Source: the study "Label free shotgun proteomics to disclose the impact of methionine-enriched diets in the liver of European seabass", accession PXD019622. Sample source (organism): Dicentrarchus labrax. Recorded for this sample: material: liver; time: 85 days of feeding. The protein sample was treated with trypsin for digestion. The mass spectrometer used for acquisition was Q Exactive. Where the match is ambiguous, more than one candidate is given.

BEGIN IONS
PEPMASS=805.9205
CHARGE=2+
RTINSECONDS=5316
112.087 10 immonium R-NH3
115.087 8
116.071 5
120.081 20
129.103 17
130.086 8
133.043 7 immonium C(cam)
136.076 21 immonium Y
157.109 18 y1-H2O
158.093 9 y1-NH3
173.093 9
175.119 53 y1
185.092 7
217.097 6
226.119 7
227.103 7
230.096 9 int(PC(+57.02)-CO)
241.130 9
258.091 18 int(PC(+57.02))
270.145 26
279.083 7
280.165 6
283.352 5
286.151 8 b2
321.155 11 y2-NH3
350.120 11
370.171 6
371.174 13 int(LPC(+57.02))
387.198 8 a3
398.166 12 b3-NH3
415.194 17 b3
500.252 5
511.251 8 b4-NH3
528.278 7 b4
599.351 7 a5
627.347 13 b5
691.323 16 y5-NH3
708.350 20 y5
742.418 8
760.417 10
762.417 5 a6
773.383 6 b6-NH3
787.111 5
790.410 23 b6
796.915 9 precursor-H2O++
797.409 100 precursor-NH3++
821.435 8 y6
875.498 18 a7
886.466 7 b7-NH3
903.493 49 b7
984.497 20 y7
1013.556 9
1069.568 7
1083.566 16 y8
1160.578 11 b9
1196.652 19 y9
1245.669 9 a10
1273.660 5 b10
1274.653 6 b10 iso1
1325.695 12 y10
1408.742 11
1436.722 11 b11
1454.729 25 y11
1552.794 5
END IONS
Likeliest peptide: REEIVYLPC(+57.02)IYR (prob. 0.99)
Modified residues: carbamidomethylation on C9; Explained intensity: 74%; Cleavages seen: 10 of 11; Source protein: Methanethiol oxidase (selenbp1, A0A8C4DN00); Residues: 38-49; Taxon: Dicentrarchus labrax